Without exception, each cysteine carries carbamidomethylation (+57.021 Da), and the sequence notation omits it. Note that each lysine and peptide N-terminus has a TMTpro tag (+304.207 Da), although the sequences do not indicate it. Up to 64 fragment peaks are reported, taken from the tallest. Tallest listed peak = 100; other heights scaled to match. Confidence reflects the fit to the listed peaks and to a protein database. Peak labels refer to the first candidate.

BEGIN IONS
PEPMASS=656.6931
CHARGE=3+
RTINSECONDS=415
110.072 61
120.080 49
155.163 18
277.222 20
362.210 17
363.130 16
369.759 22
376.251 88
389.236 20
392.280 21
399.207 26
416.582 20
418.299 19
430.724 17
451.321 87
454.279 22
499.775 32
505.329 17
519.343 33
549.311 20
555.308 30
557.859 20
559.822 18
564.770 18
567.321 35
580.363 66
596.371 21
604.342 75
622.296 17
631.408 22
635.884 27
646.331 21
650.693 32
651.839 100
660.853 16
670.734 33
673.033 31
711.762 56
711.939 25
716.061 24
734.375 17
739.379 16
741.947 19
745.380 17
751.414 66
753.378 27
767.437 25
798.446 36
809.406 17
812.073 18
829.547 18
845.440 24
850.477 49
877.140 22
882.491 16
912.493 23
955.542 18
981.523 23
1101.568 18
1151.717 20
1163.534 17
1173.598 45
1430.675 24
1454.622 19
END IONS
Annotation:
- b1, 376.251
- y1, 451.321
- b3, 604.342
- y2, 580.363
- b4, 751.414
- H immonium, 110.072
- b5, 850.477
- F immonium, 120.080
- p-H2O+++, 650.693
- b6, 981.523
- y7-NH3, 1101.568
- y10-H2O++, 739.379
Candidate: APMFVMGVNHEK
Confidence: confident, 99%
Chemical formula: C76[13C]14H144N18[15N]4O22S2 | Calculated monoisotopic mass: 1967.0618 Da | Error: -2.2 ppm | Matched intensity: 33% | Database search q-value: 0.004 | Protein's organism: Homo sapiens | Observed mass: 1967.057 Da | Peptide ends: one end was not made by the enzyme | Order taken from the database: P2-M3, G7-H10

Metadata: Sample: Homo sapiens. Recorded for this sample: run type: fraction series; material: spinal cord tissue; extract: high-pH reversed-phase peptide fraction; fraction: 24. Enzyme used for proteolysis: trypsin. Acquired on Orbitrap Astral with HCD.